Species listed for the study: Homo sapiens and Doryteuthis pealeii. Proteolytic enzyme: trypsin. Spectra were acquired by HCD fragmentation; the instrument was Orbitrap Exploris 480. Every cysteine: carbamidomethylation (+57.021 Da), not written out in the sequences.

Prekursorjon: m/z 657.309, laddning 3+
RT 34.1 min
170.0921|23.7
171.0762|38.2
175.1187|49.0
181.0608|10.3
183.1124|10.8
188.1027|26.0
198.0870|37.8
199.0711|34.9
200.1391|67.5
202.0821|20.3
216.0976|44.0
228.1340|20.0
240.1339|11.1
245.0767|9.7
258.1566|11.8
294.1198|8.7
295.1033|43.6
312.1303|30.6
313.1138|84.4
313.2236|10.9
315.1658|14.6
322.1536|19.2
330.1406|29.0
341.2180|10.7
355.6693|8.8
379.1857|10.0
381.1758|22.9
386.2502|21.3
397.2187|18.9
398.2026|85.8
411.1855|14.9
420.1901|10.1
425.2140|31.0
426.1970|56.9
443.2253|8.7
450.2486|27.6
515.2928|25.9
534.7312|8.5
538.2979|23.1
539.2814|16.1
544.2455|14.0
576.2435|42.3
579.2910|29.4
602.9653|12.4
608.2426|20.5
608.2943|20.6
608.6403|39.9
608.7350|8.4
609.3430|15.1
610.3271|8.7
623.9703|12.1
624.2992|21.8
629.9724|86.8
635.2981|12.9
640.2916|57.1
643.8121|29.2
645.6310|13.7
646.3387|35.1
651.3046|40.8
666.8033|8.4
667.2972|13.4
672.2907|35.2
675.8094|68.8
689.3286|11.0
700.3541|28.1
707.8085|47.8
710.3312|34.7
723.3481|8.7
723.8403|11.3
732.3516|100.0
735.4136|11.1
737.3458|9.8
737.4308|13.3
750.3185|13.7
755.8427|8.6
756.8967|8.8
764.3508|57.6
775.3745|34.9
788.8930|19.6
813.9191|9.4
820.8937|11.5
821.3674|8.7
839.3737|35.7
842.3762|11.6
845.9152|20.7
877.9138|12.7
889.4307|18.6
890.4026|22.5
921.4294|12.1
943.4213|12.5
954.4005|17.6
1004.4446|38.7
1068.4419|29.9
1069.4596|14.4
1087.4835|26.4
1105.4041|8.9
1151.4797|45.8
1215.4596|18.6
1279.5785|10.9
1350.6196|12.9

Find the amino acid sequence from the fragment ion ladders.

Precursor m/z 657.309 at 3+ works out to 1968.905 Da neutral mass.

In the y series, reading runs from the C-terminus and begins at water plus a proton (19.018):
y1 175.1187: +156.1009 = R
y2 322.1536: +147.0349 = M(+15.99)
y3 450.2486: +128.0950 = K
y4 579.2910: +129.0424 = E
y5 710.3312: +131.0402 = M
y6 839.3737: +129.0425 = E
y7 954.4005: +115.0268 = D
y8 1068.4419: +114.0414 = N
Final y -> MH+: 901.47 = an unread stretch

b series, N-terminal end first, starting from the mass of a proton (1.007):
b2 216.0976: +215.0903 = a mass that would fit N + T, or Q + S
b3 330.1406: +114.0430 = N
b4 443.2253: +113.0847 = L/I

Across the two ladders, b 443.2253 to the complement of y 1068.4419: 459.25 = an unread stretch

Partial sequence: <gap 215.0903>NL<gap 459.25>NDEMEKM[Oxidation]R. Leu and Ile weigh the same, so both are written L.

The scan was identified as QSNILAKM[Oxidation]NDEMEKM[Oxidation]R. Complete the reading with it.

QS weighs 215.091, for the gap of 215.0903.
LAKM[Oxidation] weighs 459.252, for the gap of 459.25.
The peptide's calculated mass is 1968.907 Da.

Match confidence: 0.99
Ions assigned:
* 175.1187 = y1
* 322.1536 = y2
* 450.2486 = y3
* 579.2910 = y4
* 710.3312 = y5
* 355.6693 = y5++
* 839.3737 = y6
* 420.1901 = y6++
* 954.4005 = y7
* 1068.4419 = y8
* 608.2426 = y9++
* 672.2907 = y10++
* 707.8085 = y11++
* 764.3508 = y12++
* 820.8937 = y13++
* 877.9138 = y14++
* 921.4294 = y15++
* 216.0976 = b2
* 330.1406 = b3
* 443.2253 = b4
* 258.1566 = y2-CH4SO
* 386.2502 = y3-CH4SO
* 515.2928 = y4-CH4SO
* 775.3745 = y6-CH4SO
* 821.3674 = y6-H2O
* 411.1855 = y6-H2O++
* 890.4026 = y7-CH4SO
* 1004.4446 = y8-CH4SO
* 1151.4797 = y9-CH4SO
* 576.2435 = y9-CH4SO++
* 1279.5785 = y10-CH4SO
* 640.2916 = y10-CH4SO++
* 1350.6196 = y11-CH4SO
* 675.8094 = y11-CH4SO++
* 732.3516 = y12-CH4SO++
* 755.8427 = y12-NH3++
* 788.8930 = y13-CH4SO++
* 845.9152 = y14-CH4SO++
* 889.4307 = y15-CH4SO++
* 198.0870 = b2-H2O
* 199.0711 = b2-NH3
* 312.1303 = b3-H2O
* 313.1138 = b3-NH3
* 425.2140 = b4-H2O
* 426.1970 = b4-NH3
* 538.2979 = b5-H2O
* 539.2814 = b5-NH3
* 737.4308 = b7-H2O
* 188.1027 = a2
* 651.3046 = parent-H2O+++
* 200.1391 = internal AK
* 202.0821 = internal SN
* 228.1340 = internal NI
* 245.0767 = internal DE
* 313.2236 = internal LAK
* 315.1658 = internal SNI
* 341.2180 = internal NIL